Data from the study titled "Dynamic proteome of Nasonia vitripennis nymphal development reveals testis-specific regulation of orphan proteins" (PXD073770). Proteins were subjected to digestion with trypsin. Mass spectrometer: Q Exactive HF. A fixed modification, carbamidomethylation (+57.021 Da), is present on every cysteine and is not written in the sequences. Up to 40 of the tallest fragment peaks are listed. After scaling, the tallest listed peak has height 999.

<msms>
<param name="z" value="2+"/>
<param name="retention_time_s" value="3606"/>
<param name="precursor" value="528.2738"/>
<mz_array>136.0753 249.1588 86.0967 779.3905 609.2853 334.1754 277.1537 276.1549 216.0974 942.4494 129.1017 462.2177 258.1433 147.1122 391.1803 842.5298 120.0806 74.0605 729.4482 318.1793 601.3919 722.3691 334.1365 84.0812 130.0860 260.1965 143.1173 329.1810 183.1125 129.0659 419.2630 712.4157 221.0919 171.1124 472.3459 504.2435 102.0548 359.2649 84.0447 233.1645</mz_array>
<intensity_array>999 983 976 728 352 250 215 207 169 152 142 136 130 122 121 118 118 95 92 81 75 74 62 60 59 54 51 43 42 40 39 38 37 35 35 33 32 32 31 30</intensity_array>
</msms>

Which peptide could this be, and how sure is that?
1) LYGIFADEK (0.99)

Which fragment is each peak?
m/z 84.0447: imm. E-H2O
m/z 84.0812: imm. K-NH3
m/z 86.0967: imm. L/I
m/z 102.0548: imm. E
m/z 120.0806: imm. F
m/z 129.1017: y(1)-H2O
m/z 130.0860: y(1)-NH3
m/z 136.0753: imm. Y
m/z 143.1173: int. GI-CO
m/z 147.1122: y(1)
m/z 171.1124: int. GI
m/z 221.0919: int. YG
m/z 249.1588: a(2)
m/z 258.1433: y(2)-H2O
m/z 276.1549: y(2)
m/z 277.1537: b(2)
m/z 318.1793: int. GIF
m/z 334.1365: int. FAD
m/z 334.1754: b(3)
m/z 391.1803: y(3)
m/z 462.2177: y(4)
m/z 609.2853: y(5)
m/z 722.3691: y(6)
m/z 779.3905: y(7)
m/z 942.4494: y(8)